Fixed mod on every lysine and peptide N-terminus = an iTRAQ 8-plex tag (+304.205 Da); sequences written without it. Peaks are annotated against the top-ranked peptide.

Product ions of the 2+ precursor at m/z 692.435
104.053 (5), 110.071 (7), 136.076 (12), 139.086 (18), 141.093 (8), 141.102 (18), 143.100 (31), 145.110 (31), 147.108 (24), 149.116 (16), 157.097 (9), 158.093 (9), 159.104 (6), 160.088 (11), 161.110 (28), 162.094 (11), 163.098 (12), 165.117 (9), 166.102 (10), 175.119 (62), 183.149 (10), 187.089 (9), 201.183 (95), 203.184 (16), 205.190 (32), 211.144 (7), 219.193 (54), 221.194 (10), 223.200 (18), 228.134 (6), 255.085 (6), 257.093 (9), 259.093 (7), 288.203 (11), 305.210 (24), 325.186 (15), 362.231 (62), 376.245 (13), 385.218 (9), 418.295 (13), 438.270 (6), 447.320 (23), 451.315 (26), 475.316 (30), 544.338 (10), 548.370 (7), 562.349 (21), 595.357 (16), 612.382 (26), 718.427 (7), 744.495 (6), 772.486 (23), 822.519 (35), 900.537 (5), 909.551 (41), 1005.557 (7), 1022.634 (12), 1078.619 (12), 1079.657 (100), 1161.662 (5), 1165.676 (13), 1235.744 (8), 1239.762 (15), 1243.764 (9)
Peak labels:
158.093	y1-17
175.119	y1
288.203	y2
305.210	whole tag
325.186	int. PIN
362.231	b1
385.218	y3-17
438.270	int. IPIN
447.320	a2
475.316	b2
544.338	b3-18
562.349	b3
595.357	y5-17
612.382	y5
744.495	a5
772.486	b5
822.519	y7
909.551	y8
1022.634	y9
Proposed peptide: GISPIPINLR
Estimated probability: 0.99
Formula: C56[13C]7H110N17[15N]O16; Theoretical neutral mass: 1382.8552 Da

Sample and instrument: The biological material was derived from Acanthochromis polyacanthus. Enzyme used for proteolysis: trypsin. The spectra were recorded on Q Exactive HF.